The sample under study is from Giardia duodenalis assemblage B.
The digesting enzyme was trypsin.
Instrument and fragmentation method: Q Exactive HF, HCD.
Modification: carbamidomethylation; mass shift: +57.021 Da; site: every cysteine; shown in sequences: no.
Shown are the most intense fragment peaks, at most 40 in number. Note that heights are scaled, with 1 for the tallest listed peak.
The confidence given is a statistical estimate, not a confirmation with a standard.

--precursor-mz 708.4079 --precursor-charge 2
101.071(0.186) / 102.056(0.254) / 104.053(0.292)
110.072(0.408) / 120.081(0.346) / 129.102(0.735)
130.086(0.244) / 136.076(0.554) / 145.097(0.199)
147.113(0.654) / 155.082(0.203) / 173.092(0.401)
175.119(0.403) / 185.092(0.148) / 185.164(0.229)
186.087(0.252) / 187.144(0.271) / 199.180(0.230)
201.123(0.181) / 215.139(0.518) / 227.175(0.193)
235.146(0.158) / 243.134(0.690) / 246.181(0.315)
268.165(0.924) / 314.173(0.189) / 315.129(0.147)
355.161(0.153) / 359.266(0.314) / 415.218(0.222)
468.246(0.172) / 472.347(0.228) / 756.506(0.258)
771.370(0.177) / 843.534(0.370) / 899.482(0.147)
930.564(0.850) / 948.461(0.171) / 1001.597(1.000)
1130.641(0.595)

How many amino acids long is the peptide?
14 residues long.

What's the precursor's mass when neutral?
It comes to 1414.801 Da, via (m/z − 1.00728) × 2.

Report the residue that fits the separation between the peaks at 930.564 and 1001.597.
Peak-to-peak difference 71.033; matches alanine (A), residue mass 71.037.

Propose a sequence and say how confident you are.
ATIEASSGNLLIVK, probability 99%

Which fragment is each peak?
147.113: y1 +K
246.181: y2 +V
359.266: y3 +I
472.347: y4 +L
756.506: y7 +GNL
843.534: y8 +S
930.564: y9 +S
1001.597: y10 +A
1130.641: y11 +E
173.092: b2 +AT
415.218: b4 +IE
129.102: y1-H2O
130.086: y1-NH3
155.082: b2-H2O
268.165: b3-H2O
468.246: b5-H2O
145.097: a2
187.144: internal TI-CO
199.180: internal LL-CO
215.139: internal TI
227.175: internal LL
243.134: internal IE
314.173: internal IEA
102.056: imm(E)

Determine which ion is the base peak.
The ion y10 accounts for m/z 1001.597: the last 10 residues (ASSGNLLIVK), charge 1+.

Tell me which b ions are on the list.
b2 and b4.

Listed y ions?
y1, y2, y3, y4, y7, y8, y9, y10 and y11.